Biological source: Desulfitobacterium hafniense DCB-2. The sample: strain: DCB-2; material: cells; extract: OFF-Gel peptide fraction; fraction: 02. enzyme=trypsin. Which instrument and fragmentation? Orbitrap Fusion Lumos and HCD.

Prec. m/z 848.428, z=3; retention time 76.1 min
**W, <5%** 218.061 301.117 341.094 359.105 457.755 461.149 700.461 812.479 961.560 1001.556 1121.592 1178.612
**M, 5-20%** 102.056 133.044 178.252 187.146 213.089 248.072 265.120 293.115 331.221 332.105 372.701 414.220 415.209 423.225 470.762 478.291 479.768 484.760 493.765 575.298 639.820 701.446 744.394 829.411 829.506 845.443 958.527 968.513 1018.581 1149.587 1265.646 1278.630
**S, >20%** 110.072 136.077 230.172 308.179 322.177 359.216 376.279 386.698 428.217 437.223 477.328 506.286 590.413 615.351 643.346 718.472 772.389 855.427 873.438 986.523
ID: (tmt)-EFHETIYESC(cam)GNEQLTK(tmt)
P(correct): 0.99
Molecular formula: C105[13C]8H173N25[15N]2O37S; Intensity explained: 87%; Source protein: Transcriptional regulator, GntR family (Dhaf_2044, B8FRU3); Protein positions: 138-154; Residues whose order the peaks leave open: N12-E13
Ions assigned:
376.279: y(1)
477.328: y(2)
590.413: y(3)
718.472: y(4)
961.560: y(6)
1018.581: y(7)
1178.612: y(8)
1265.646: y(9)
359.216: b(1)
506.286: b(2)
643.346: b(3)
322.177: b(3)++
772.389: b(4)
386.698: b(4)++
873.438: b(5)
437.223: b(5)++
986.523: b(6)
493.765: b(6)++
1149.587: b(7)
575.298: b(7)++
1278.630: b(8)
639.820: b(8)++
700.461: y(4)-H2O
701.446: y(4)-NH3
829.506: y(5)-H2O
1001.556: y(7)-NH3
855.427: b(5)-H2O
428.217: b(5)-H2O++
968.513: b(6)-H2O
484.760: b(6)-H2O++
331.221: a(1)
478.291: a(2)
615.351: a(3)
744.394: a(4)
845.443: a(5)
958.527: a(6)
1121.592: a(7)
218.061: int. C(cam)G
248.072: int. SC(cam)
265.120: int. YE-CO
293.115: int. YE
301.117: int. GNE
332.105: int. C(cam)GN
461.149: int. C(cam)GNE
102.056: imm. E
110.072: imm. H
133.044: imm. C(cam)
136.077: imm. Y
230.172: whole tag